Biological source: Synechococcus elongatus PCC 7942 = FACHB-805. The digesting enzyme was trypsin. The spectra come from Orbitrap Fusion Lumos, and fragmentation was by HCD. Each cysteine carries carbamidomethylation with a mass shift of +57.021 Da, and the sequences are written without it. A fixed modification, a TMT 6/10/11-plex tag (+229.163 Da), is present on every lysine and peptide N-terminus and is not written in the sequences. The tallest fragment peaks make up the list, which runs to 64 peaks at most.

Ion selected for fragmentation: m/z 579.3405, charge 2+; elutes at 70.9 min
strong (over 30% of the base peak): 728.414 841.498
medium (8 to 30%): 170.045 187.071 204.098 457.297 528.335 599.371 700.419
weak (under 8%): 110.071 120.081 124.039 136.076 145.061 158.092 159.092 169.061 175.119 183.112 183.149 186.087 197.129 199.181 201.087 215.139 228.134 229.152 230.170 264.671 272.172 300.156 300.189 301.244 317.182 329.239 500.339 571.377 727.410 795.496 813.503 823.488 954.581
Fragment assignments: 204.098 [y2 +NA], 317.182 [y3 +I], 329.239 [b1 +V], 457.297 [b2 +Q], 528.335 [b3 +A], 599.371 [b4 +A], 728.414 [b5 +E], 841.498 [b6 +I], 954.581 [b7 +I], 186.087 [y2-H2O], 187.071 [y2-NH3], 300.156 [y3-NH3], 823.488 [b6-H2O], 301.244 [a1], 500.339 [a3], 571.377 [a4], 700.419 [a5], 813.503 [a6], 201.087 [int. AE], 228.134 [int. IN], 230.170 [intact tag]
Likeliest peptide: VQAAEIINA [very strong]
Mods: only the fixed ones
Bonds covered: 7 of 8
Organism: Synechococcus elongatus
Termini: one end was not made by the enzyme
Stretches of unproven order: N8-A9